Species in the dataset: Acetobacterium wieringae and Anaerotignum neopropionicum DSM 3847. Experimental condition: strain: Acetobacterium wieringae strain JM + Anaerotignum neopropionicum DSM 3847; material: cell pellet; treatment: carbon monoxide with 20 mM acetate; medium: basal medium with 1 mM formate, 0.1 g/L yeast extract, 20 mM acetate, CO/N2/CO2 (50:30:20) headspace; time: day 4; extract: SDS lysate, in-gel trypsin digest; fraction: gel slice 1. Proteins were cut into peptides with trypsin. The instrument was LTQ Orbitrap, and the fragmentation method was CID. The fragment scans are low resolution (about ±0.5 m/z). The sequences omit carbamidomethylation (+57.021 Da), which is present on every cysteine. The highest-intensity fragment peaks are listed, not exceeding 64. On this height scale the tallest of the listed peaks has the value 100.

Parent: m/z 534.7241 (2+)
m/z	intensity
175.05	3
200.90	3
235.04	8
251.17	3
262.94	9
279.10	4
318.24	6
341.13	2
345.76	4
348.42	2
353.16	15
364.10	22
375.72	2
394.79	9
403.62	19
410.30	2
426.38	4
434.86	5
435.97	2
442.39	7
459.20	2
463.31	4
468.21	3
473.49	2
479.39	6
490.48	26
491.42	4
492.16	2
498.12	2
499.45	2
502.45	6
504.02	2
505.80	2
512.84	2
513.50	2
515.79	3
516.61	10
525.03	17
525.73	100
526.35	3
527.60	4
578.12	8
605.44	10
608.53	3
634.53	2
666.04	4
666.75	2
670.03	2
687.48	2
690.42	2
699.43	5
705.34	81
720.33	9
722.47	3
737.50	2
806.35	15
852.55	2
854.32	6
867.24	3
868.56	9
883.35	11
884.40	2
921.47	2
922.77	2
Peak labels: 175.05: y1+, 705.34: y6+, 353.16: y6++, 806.35: y7+, 403.62: y7++, 262.94: b2+, 364.10: b3+, 394.79: y7-H2O++, 235.04: a2+, 525.73: p-H2O++
Best match: DFTPEGSCR
Reliability: 0.99
Also possible: none close
Mods: only the fixed ones; Precursor mass error: -0.5 ppm; Intensity explained: 54%; Bond coverage: 3 of 8; Taxon: Acetobacterium wieringae; Measured neutral mass: 1067.434 Da; Order not fixed by the main ion series: D1-F2, P4-C8